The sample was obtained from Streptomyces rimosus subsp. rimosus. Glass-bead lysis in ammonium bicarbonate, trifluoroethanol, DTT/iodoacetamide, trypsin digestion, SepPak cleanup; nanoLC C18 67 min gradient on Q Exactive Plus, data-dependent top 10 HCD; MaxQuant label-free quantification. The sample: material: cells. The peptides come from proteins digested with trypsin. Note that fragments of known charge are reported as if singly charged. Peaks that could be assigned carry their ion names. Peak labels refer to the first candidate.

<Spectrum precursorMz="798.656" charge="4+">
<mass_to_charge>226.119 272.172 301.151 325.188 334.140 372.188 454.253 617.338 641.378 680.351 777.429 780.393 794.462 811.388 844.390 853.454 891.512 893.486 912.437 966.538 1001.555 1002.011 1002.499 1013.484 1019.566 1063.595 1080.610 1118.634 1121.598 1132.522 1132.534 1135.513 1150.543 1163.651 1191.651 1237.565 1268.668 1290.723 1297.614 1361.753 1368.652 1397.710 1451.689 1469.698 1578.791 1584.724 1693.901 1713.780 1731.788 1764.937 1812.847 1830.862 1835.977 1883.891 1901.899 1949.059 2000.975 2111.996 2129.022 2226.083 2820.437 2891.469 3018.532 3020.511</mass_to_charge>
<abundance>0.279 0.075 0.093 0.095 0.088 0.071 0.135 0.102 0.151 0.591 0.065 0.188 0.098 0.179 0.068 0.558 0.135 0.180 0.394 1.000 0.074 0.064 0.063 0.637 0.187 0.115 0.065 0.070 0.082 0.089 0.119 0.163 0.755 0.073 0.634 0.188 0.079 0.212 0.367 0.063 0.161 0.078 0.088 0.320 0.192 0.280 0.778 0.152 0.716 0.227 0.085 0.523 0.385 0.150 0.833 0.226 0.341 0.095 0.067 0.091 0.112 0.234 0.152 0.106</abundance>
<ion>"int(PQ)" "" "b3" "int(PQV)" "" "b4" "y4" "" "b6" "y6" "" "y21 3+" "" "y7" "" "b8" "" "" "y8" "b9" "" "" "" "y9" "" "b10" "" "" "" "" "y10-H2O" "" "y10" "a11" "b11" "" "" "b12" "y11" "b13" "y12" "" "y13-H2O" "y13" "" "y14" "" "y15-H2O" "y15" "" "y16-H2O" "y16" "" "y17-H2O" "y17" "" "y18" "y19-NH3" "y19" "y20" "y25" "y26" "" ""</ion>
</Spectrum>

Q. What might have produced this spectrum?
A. TAQALRPDLPQVAVFDTAFHTTMPEHAAR
Posterior probability: 99%
Close rivals: n/a

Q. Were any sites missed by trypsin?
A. Missed sites: 0.

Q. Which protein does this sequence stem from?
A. Acetate kinase (ackA, A0ABY3Z043), residues 138 to 166.

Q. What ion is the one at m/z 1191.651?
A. For m/z 1191.651, the assignment is b11: the first 11 residues (TAQALRPDLPQ), charge 1+.

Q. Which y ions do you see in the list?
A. y4, y6, y7, y8, y9, y10, y11, y12, y13, y14, y15, y16, y17, y18, y19, y20, y21, y25 and y26.